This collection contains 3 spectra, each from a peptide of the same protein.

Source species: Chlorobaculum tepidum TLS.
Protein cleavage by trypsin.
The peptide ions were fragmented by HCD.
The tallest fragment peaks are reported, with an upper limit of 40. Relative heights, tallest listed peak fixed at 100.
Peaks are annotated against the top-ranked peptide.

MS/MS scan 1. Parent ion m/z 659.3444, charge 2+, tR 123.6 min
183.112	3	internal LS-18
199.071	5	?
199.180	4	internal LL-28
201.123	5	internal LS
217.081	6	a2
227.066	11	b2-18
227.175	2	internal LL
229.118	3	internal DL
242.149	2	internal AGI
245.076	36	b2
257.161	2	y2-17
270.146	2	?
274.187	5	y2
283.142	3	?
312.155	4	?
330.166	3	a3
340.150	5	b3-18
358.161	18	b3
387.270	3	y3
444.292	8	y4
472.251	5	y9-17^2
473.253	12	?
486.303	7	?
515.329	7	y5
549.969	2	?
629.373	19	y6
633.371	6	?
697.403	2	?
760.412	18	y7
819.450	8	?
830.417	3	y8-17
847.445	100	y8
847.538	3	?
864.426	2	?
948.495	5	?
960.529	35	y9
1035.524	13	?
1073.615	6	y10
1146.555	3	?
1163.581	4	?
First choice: EDLLSMNAGIVR (0.99)
Apparently also in the isolation window: GPQSEWFPTIR, 2+, precursor 659.34. Ions: b3 283.142, y4 486.303, y5 633.371, y6 819.450, y7 948.495, y8 1035.524, y9 1163.581

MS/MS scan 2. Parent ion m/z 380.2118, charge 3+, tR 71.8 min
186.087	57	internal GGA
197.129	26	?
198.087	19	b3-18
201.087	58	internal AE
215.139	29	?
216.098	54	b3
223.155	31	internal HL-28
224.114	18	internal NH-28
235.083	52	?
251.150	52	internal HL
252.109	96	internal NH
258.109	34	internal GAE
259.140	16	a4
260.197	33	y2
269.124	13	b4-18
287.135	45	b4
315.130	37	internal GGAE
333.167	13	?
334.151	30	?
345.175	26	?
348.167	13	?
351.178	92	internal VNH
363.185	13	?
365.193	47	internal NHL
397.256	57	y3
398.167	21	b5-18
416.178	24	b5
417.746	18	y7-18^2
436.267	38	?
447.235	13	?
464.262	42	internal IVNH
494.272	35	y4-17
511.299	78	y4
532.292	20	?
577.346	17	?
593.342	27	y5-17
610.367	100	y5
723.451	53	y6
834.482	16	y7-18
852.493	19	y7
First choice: TGGAEIVNHLK (0.99)

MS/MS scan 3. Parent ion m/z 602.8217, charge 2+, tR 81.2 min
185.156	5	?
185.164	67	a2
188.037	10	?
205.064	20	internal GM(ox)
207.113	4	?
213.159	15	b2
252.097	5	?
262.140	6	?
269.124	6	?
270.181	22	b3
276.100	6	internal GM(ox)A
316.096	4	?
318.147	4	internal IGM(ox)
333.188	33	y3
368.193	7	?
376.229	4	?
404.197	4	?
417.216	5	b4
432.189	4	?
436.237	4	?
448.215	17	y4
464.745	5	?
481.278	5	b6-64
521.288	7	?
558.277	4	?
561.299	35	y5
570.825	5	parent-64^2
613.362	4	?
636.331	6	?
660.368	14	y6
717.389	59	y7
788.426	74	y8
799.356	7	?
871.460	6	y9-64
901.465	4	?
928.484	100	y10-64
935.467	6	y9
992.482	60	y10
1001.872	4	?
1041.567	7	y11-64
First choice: VIGM(ox)AGVLDSAR (0.99)

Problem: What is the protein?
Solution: Malate dehydrogenase (mdh, P80039).

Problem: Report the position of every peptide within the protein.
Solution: EDLLSMNAGIVR (88-99), VIGMAGVLDSAR (139-150), TGGAEIVNHLK (210-220).

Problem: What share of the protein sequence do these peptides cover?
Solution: The protein has 310 residues and they cover 35 of them (11%).